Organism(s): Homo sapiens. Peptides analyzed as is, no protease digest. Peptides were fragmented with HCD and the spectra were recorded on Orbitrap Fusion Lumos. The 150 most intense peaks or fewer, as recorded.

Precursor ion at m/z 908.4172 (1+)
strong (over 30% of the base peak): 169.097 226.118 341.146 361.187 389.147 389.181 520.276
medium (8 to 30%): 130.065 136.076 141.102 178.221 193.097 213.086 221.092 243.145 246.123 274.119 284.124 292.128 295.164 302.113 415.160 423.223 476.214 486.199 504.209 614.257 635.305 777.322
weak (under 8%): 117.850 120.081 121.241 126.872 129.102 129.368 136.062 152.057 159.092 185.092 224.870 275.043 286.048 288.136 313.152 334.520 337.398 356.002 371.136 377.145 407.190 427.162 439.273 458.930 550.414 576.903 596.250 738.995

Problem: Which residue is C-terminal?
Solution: Leucine or isoleucine (L/I).

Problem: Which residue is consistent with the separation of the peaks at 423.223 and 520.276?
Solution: A difference of 97.053 is observed; it matches proline (P), residue mass 97.053.

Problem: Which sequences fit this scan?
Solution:
* SWDPAGYL, probability 0.99

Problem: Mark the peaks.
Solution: 136.08 imm Y; 159.09 imm W; 226.12 int(PAG); 246.12 a2; 274.12 b2; 284.12 int(DPA); 292.13 int(AGY); 295.16 y2; 341.15 int(DPAG); 389.15 b3; 389.18 int(PAGY); 423.22 y4; 486.20 b4; 520.28 y5; 596.25 b6-H2O; 614.26 b6; 635.31 y6; 777.32 b7

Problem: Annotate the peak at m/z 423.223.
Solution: The ion observed at m/z 423.223 is y4. It represents the last 4 residues (AGYL), charge 1+.

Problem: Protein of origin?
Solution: GDP-fucose protein O-fucosyltransferase 1 (POFUT1, Q9H488), residues 28 to 35.